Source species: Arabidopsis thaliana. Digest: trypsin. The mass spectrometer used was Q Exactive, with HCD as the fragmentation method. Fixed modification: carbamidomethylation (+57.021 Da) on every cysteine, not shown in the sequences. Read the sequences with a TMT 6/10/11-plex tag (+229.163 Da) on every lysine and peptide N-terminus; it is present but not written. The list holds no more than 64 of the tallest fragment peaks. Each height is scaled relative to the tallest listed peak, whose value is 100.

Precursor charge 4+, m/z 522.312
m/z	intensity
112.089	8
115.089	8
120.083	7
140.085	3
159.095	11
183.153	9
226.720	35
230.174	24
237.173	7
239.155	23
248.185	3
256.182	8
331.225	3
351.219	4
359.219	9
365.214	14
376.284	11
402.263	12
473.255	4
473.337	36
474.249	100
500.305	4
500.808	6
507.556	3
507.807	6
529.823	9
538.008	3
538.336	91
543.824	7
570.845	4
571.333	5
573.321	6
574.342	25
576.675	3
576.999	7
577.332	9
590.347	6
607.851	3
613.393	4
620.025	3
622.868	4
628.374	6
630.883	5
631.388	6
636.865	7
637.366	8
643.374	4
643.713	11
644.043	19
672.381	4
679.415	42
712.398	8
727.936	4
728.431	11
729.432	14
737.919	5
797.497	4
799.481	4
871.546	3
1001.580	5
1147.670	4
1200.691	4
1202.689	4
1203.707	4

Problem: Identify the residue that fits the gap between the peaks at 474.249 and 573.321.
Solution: The gap is 99.072, which matches valine (V), residue mass 99.068.

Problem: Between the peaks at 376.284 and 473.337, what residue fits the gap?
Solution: The interval measures 97.053 and matches proline (P), residue mass 97.053.

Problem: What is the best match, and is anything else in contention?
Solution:
* EDVRPIFWANRPK 99%

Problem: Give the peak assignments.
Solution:
mz,ion
376.284,y1
473.337,y2
237.173,y2^2
500.808,y6^2
1147.670,y7
574.342,y7^2
630.883,y8^2
679.415,y9^2
538.336,y11^3
576.675,y12^3
359.219,b1
474.249,b2
573.321,b3
729.432,b4
365.214,b4^2
543.824,b7^2
636.865,b8^2
672.381,b9^2
797.497,y5-NH3
712.398,b4-NH3
331.225,a1
256.182,internal-VR
112.089,imm(R-NH3)
120.083,imm(F)
159.095,imm(W)
230.174,cleaved tag
631.388,y8^2 isotope
637.366,b8^2 isotope

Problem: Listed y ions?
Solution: y1, y2, y6, y7, y8, y9, y11 and y12.

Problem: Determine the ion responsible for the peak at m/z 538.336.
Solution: That peak, m/z 538.336, is y11^3: the last 11 residues (VRPIFWANRPK), charge 3+.

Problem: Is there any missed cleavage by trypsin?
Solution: No site was missed.

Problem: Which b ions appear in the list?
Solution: b1, b2, b3, b4, b7, b8 and b9.